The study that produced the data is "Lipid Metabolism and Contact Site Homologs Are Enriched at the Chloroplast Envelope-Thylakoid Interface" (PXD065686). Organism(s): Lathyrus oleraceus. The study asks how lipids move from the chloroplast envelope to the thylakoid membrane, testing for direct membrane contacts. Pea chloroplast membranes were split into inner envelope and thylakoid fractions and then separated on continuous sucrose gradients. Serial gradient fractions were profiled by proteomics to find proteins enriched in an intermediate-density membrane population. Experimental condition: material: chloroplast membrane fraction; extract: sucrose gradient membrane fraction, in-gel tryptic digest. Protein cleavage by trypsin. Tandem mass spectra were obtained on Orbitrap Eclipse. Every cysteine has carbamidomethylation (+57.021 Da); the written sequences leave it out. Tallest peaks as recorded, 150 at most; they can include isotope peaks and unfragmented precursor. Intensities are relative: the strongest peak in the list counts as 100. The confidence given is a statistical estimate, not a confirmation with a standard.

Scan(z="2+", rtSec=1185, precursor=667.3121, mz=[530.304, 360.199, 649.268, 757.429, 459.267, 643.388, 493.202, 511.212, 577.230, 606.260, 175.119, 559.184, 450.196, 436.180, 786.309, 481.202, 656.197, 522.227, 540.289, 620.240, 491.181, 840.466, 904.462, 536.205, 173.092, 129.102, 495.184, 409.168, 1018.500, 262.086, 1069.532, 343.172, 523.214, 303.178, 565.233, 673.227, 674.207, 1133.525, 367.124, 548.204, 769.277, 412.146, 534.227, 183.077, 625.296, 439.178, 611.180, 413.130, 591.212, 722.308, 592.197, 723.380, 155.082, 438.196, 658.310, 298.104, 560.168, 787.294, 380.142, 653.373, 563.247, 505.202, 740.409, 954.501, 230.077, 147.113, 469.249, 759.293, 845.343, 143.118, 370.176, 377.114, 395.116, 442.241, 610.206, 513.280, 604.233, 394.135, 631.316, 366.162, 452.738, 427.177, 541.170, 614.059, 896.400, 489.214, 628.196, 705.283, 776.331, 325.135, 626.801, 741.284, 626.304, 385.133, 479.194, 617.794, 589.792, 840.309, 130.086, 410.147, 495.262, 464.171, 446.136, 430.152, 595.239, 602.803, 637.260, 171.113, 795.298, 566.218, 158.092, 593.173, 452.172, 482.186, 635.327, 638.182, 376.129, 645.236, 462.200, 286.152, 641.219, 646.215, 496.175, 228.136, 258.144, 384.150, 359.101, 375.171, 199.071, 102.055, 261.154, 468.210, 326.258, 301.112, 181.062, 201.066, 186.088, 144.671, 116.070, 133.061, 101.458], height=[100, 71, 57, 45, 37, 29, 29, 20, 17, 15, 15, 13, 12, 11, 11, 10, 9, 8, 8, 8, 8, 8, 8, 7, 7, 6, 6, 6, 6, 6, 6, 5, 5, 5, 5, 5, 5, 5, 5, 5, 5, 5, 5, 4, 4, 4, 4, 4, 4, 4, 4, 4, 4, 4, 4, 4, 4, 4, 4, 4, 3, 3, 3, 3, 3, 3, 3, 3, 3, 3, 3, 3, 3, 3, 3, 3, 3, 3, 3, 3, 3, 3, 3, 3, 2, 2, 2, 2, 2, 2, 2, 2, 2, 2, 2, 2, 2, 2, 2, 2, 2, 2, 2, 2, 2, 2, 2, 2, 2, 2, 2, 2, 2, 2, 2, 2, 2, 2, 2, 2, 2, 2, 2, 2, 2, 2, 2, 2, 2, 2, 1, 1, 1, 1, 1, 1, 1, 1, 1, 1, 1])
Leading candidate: EADNM[Oxidation]NIAVGQR (confident)
Modified residues: oxidation on M5
Molecular formula: C52H88N18O21S
Calculated monoisotopic mass: 1332.6092 Da
Precursor error: +0.3 ppm
Species: Pisum sativum
Neutral mass: 1332.610 Da
Stretches of unproven order: E1-D3
Assigned peaks: a1 at 102.055, int(AV-CO) at 143.118, y1-NH3 at 158.092, int(AV) at 171.113, a2 at 173.092, y1 at 175.119, b2-H2O at 183.077, int(GQ) at 186.088, int(NI) at 228.136, int(DN) at 230.077, int(NM[Oxidation]) at 262.086, y2-NH3 at 286.152, b3-H2O at 298.104, int(ADN) at 301.112, y2 at 303.178, y3-NH3 at 343.172, y3 at 360.199, int(M[Oxidation]NI) at 375.171, int(NM[Oxidation]N) at 376.129, int(DNM[Oxidation]) at 377.114, b4-H2O at 412.146, b4-NH3 at 413.130, b4 at 430.152, y4-NH3 at 442.241, y8++ at 452.738, y4 at 459.267, int(NM[Oxidation]NI) at 489.214, y5-NH3 at 513.280, y5 at 530.304, b5-H2O at 559.184, b5-NH3 at 560.168, y6 at 643.388, prec-H2O++ at 658.310, b6-H2O at 673.227, b6-NH3 at 674.207, y7-NH3 at 740.409, y7 at 757.429, b7-H2O at 786.309, b7-NH3 at 787.294, y8-CH4SO at 840.466, y8 at 904.462, y9 at 1018.500, y10-CH4SO at 1069.532